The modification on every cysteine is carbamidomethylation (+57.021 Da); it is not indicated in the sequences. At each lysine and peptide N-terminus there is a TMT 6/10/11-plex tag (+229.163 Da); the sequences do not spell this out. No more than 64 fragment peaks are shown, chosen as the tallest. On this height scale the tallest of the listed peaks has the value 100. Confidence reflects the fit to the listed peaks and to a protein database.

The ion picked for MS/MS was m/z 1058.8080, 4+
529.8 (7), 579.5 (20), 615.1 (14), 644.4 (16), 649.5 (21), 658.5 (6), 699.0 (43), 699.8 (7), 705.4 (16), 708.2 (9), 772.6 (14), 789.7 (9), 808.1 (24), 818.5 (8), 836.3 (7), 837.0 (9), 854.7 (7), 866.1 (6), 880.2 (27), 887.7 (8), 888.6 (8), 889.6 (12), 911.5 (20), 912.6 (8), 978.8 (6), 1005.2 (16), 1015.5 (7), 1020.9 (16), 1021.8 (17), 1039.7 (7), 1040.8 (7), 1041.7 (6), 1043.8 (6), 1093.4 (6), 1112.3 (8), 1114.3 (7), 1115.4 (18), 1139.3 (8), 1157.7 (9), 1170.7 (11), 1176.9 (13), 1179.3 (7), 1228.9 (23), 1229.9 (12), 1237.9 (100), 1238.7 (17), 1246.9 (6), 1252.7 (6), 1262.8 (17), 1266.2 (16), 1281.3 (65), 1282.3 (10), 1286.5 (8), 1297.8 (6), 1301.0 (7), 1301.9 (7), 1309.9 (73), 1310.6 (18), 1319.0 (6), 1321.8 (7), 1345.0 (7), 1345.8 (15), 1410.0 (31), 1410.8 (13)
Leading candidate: WDIPGIFVASVEAGSPAEFSQLQVDDEIIAINNTK (prob. 90%)
Modifications: only the fixed ones | Chemical formula: C186[13C]8H301N43[15N]2O60 | Precursor mass error: -1.5 ppm | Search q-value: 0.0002 | Protein's organism: Homo sapiens
Ion assignments:
* 1237.9 = y20++
* 1309.9 = y22++
* 1281.3 = y21++
* 1410.0 = y24++
* 880.2 = b15++
* 808.1 = b13++
* 911.5 = b6
* 579.5 = b8++
* 1266.2 = b22++
* 644.4 = b3
* 705.4 = y4
* 772.6 = b12++
* 889.6 = y6
* 1157.7 = b8
* 912.6 = b6 isotope
* 818.5 = y5
* 1015.5 = y16++
* 1297.8 = b10-H2O

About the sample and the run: Species: Homo sapiens. The digest was prepared with trypsin. Fragmentation was carried out by CID, with Orbitrap Fusion Lumos as the instrument. Fragments were measured at unit resolution, so match them within 0.5 m/z.